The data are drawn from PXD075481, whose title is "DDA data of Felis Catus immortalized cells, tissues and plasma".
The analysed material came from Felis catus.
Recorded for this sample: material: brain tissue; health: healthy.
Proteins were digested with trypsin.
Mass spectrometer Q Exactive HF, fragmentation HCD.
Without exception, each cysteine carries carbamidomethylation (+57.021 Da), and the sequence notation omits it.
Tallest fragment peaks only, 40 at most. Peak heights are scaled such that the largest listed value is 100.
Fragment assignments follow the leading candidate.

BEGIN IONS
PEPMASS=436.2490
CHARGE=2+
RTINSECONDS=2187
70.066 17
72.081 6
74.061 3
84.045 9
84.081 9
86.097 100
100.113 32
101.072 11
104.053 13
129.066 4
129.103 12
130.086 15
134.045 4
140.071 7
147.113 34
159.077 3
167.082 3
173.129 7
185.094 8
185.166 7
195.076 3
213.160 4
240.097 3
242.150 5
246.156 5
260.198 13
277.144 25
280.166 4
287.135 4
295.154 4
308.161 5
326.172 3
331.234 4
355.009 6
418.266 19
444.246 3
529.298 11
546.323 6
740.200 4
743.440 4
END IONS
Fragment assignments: 86.097 [L/I immonium]; 147.113 [y1]; 418.266 [y4]; 130.086 [y1-NH3]; 260.198 [y2]; 129.103 [y1-H2O]; 101.072 [Q immonium]; 529.298 [y5-NH3]; 84.045 [a1]; 84.081 [K-NH3 immonium]; 185.094 [a2]; 546.323 [y5]; 308.161 [b3-H2O]; 242.150 [internal-LQ]; 331.234 [y3]; 287.135 [internal-QSA]; 159.077 [internal-SA]; 195.076 [b2-H2O]; 74.061 [T immonium]; 326.172 [b3]
Best candidate: (pyro)-QTLQSAIK, probability 99%
Chemical formula: C38H66N10O13
Calculated monoisotopic mass: 870.4811 Da
Mass error: +2.7 ppm
Matched intensity: 63%
Bond coverage: 5 of 7
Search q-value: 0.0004
Source protein: Serine/threonine-protein phosphatase (PPP3CA, A0ABI7YHL1)
Taxon: Felis catus
Precursor neutral mass: 870.483 Da
Order taken from the database: Q1-L3